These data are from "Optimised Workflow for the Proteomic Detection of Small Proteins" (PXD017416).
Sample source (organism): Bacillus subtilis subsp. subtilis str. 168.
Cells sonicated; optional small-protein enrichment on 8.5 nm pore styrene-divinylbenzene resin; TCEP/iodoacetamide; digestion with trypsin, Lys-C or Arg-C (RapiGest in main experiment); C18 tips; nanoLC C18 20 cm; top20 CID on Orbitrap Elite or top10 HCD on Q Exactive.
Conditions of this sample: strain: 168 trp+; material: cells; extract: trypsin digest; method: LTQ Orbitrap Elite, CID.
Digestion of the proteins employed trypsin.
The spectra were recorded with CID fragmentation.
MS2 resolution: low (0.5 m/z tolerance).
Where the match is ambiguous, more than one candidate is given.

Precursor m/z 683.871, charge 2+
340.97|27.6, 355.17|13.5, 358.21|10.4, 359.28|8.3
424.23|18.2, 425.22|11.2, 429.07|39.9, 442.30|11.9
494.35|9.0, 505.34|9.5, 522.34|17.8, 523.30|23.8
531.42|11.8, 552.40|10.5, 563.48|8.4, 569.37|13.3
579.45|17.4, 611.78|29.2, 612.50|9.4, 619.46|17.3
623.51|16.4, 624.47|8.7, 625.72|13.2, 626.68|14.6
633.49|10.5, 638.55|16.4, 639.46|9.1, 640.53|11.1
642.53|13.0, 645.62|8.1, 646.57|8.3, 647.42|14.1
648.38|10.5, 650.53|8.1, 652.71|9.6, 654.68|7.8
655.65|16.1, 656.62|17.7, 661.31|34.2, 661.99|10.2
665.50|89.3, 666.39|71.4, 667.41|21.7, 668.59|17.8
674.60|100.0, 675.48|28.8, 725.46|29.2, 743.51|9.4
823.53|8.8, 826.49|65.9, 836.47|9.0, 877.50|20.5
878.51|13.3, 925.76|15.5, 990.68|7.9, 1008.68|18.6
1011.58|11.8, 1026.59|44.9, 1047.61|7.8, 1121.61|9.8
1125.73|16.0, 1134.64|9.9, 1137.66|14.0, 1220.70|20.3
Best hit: [+57.0215]-SPVTVTGHGDIVK (70%)
Measured neutral mass: 1365.727 Da
Marked peaks:
p-H2O^2: 674.60
y8: 826.49
y10: 1026.59
y7: 725.46
b5-H2O: 523.30
b12: 1220.70
b10 or y10-H2O: 1008.68
b4-H2O: 424.23
y11: 1125.73
b6: 642.53
b4: 442.30
y5: 531.42
b11: 1121.61
b8: 836.47
y11^2: 563.48
y3: 359.28
b10-H2O: 990.68